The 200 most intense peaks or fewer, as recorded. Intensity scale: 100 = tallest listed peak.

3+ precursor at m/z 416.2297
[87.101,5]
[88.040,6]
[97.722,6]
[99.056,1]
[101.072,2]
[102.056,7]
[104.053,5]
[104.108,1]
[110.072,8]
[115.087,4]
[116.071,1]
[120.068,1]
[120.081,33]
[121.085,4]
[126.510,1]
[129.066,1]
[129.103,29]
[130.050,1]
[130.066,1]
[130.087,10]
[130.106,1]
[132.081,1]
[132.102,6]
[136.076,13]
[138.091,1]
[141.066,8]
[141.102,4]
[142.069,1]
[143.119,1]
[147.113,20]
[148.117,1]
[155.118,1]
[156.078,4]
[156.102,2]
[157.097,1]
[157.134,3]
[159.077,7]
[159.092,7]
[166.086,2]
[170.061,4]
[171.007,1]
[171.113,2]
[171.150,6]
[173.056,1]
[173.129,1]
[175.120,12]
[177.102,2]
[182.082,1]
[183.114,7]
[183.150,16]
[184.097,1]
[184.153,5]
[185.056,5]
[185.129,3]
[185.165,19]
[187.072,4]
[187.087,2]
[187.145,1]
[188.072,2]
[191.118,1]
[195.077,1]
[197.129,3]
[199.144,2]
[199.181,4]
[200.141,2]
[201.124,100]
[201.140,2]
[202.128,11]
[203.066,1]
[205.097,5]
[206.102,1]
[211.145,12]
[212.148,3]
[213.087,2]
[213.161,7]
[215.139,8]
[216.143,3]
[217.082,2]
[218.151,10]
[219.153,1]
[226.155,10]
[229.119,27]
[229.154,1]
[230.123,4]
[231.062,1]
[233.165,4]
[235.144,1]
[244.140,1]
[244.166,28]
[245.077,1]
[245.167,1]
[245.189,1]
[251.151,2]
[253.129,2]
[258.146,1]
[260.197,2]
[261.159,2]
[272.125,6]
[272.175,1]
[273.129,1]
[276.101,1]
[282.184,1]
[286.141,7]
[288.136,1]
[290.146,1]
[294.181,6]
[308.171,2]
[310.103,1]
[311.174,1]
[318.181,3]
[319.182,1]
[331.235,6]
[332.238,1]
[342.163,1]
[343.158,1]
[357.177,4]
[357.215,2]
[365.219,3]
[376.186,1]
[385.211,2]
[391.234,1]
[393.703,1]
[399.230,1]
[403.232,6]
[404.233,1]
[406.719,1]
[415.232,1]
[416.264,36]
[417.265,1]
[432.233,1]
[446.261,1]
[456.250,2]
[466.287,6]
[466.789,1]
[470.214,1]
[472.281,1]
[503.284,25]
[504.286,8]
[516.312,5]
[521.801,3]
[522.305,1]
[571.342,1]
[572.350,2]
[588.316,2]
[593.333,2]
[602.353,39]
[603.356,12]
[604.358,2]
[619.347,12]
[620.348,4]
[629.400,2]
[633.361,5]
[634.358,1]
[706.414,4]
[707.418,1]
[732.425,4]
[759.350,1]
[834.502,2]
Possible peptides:
1) ADEPKLDLAFK, very strong
Calculated monoisotopic mass: 1245.6605 Da | Share of listed intensity explained: 19% | Bonds covered: 9 of 10 | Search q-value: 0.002 | From protein: NECAP PHear domain-containing protein (NEMVEDRAFT_v1g171064, A7SIZ0) | Location: 144-154 | Organism: Nematostella vectensis | Measured neutral mass: 1245.667 Da | Residues the ladder does not order: D7-L8
Fragment matches: imm F at 120.081, y1-H2O at 129.103, y1 at 147.113, y1-NH3 at 130.087, imm E at 102.056, y3²⁺ at 183.114, a2 at 159.077, imm D at 88.040, y2 at 294.181, y8²⁺ at 466.287, b2 at 187.072, y6 at 706.414, imm F+i at 121.085, y9-H2O²⁺ at 521.801, y3 at 365.219, y10²⁺ at 588.316, y5 at 593.333, y7 at 834.502, y9-H2O²⁺+i at 522.305, b7-H2O²⁺ at 376.186, y8²⁺+i at 466.789, y6+i at 707.418, y1+i at 148.117

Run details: Organism of origin: Nematostella vectensis. Sample details: material: whole polyps (3 females pooled); strain: North Carolina population; treatment: control (20 °C, normal conditions). Peptides were produced with trypsin as the protease. MS2 spectra: HCD, acquired on Q Exactive.